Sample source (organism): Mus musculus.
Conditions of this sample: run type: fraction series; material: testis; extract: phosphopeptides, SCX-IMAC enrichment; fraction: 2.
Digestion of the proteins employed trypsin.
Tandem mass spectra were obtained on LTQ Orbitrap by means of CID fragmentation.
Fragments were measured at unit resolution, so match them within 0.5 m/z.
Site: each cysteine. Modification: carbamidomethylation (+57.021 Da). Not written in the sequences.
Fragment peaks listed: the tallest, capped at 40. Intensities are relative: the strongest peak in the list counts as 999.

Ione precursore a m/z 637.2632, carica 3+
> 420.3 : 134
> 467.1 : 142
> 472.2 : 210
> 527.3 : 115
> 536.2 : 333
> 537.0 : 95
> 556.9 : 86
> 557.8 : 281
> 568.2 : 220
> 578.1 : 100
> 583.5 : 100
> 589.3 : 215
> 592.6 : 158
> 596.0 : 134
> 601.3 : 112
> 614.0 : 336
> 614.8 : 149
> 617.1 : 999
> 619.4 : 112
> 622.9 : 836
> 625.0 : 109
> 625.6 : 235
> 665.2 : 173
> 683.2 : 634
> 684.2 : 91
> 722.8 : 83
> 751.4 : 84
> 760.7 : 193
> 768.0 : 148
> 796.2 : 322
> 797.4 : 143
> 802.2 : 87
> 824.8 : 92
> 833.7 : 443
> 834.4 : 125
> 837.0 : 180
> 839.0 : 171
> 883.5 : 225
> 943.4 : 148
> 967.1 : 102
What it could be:
1. [Carbamyl]-TVM[Oxidation]DDFAQFLDTCCK	0.70
2. something unlisted	0.30
Observed mass: 1908.768 Da
Ion assignments:
  420.3 b7++
  467.1 y3
  472.2 y7++
  536.2 y8++
  557.8 b9++
  568.2 y4
  614.0 b10++
  665.2 y5-H2O
  683.2 y5
  684.2 y5 isotope
  760.7 y12++
  796.2 y6
  797.4 y6 isotope
  802.2 b13++
  833.7 y13++
  883.5 y14++
  943.4 y7
  967.1 b8